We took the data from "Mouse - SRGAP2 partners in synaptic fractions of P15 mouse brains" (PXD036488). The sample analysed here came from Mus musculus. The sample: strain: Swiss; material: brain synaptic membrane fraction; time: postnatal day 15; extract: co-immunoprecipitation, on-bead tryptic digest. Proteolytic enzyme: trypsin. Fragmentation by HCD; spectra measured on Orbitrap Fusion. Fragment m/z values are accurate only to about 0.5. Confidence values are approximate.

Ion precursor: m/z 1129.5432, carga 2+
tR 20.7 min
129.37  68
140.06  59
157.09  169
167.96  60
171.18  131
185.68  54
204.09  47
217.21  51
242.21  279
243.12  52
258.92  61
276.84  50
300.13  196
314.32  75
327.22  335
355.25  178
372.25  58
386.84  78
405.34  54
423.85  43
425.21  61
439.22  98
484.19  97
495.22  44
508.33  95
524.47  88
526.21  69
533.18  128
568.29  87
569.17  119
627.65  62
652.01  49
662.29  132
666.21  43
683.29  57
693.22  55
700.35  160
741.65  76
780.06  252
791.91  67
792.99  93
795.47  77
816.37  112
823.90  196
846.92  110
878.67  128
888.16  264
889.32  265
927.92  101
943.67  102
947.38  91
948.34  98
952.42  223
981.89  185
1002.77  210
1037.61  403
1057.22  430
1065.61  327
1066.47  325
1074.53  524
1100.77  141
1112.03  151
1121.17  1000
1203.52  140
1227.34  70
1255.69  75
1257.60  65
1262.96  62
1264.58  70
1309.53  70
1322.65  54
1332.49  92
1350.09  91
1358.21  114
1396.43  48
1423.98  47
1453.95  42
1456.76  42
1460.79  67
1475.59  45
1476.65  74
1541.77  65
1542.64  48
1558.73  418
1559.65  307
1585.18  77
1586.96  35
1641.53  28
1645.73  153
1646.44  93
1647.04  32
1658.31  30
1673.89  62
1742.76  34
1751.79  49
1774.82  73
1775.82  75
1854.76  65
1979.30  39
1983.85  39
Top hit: ALGLEESPEEEGKAREQEEK (confidence 99%)
Modified residues: none; Formula: C93H152N26O39; Precursor error: +0.4 ppm; Bond coverage: 13 of 19; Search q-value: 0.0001; Source protein: Microtubule-associated protein 1A (Map1a, Q9QYR6); Stretches of unproven order: A1-L2, P8-E9, G12-K13, A14-R15, E18-K20
Assignments: y3 at 405.34; y4 at 533.18; y5 at 662.29; y7 at 889.32; y9 at 1074.53; y10 at 1203.52; y11 at 1332.49; y13 at 1558.73; y13²⁺ at 780.06; y14 at 1645.73; y15 at 1774.82; y15²⁺ at 888.16; y16²⁺ at 952.42; y18²⁺ at 1037.61; b3 at 242.21; b4 at 355.25; b5 at 484.19; b7 at 700.35; y13-NH3 at 1541.77; b7-NH3 at 683.29; a2 at 157.09; a4 at 327.22; y13-NH3 iso1 at 1542.64; y13 iso1 at 1559.65; y15 iso1 at 1775.82